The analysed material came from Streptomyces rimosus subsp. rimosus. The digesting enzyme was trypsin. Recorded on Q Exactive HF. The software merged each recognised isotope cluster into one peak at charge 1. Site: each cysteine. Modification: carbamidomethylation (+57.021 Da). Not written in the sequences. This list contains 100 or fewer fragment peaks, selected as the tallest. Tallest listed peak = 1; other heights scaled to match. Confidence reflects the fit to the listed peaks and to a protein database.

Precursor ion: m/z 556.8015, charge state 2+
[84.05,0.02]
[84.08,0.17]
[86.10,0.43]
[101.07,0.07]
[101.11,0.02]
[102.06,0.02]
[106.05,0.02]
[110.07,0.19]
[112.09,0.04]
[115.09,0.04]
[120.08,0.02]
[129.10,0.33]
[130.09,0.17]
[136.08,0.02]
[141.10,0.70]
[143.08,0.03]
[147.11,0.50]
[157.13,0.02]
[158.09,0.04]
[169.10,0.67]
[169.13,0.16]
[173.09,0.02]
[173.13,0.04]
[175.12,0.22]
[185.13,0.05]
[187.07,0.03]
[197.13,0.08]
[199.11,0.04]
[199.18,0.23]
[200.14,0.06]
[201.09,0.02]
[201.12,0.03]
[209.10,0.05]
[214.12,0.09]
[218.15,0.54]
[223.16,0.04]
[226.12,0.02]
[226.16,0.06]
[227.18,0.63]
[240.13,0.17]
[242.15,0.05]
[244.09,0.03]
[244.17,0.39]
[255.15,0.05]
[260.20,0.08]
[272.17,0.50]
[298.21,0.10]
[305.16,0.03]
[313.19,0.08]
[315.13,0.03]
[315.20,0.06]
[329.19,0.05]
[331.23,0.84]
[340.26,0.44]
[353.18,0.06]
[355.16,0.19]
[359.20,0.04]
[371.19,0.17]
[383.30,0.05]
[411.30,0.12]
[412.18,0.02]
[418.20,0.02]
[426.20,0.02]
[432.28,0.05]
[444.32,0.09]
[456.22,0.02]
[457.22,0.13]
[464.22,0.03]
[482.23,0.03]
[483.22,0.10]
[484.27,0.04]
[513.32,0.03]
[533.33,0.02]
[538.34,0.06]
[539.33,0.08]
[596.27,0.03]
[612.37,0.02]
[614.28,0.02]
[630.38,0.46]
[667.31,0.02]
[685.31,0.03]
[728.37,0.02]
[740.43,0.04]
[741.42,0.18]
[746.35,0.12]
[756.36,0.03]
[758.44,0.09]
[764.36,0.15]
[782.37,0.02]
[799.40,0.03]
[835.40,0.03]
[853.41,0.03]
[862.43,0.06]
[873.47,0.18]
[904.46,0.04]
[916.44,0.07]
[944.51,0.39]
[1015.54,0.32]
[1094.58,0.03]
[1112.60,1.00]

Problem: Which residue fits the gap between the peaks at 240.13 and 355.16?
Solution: The gap comes to 115.03. The residue that fits is aspartate (D), residue mass 115.03.

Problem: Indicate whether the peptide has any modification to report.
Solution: No reportable modification.

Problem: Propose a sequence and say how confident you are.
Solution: {"PAADQPTTAIK": 0.99}

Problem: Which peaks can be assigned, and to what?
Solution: y1 at 147.11, y2 at 260.20, y3 at 331.23, y4 at 432.28, y5 at 533.33, y6 at 630.38, y7 at 758.44, y8 at 873.47, y9 at 944.51, y10 at 1015.54, b2 at 169.10, b3 at 240.13, b4 at 355.16, b5 at 483.22, b8 at 782.37, b9 at 853.41, y1-H2O at 129.10, y1-NH3 at 130.09, y6-H2O at 612.37, y7-H2O at 740.43, y7-NH3 at 741.42, b8-H2O at 764.36, b9-H2O at 835.40, a2 at 141.10, parent at 1112.60, internal AA-CO at 115.09, internal AA at 143.08, internal AI-CO at 157.13, internal TA at 173.09, internal AI at 185.13, internal AD at 187.07, internal PT at 199.11, internal QP at 226.12, internal DQ at 244.09, internal ADQ at 315.13, internal PTTA at 371.19, internal ADQP at 412.18, internal PTTAI at 484.27, imm(Q-NH3) at 84.05, imm(K-NH3) at 84.08, imm(L/I) at 86.10, imm(Q) at 101.07, imm(K) at 101.11

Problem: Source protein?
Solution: D-alanyl-D-alanine carboxypeptidase DacF (dacF, A0ABY3Z4N3), residues 366 to 376.

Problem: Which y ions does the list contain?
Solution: y1, y2, y3, y4, y5, y6, y7, y8, y9 and y10.